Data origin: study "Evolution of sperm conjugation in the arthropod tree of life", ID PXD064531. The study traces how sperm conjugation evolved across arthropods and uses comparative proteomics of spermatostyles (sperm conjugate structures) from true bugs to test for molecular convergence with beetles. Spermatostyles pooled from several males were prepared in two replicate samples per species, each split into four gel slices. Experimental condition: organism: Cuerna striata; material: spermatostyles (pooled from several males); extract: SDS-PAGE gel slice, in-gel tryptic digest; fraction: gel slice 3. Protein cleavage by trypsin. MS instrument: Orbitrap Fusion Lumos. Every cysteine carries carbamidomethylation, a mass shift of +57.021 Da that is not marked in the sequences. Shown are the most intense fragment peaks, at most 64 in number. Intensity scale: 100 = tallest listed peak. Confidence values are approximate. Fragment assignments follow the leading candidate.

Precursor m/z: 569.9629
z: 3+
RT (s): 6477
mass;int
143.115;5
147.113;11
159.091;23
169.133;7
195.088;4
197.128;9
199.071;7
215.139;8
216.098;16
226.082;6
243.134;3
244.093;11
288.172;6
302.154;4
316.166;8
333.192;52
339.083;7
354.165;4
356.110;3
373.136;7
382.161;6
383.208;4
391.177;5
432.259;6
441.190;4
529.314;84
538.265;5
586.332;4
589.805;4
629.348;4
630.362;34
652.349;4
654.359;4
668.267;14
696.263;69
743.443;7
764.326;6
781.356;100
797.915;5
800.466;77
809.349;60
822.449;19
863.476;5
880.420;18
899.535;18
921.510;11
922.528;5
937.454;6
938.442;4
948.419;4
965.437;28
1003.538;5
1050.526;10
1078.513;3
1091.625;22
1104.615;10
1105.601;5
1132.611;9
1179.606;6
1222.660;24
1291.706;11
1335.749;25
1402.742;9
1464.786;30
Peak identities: no ion series assigned
Top hit: not identified
Precursor neutral mass: 1706.867 Da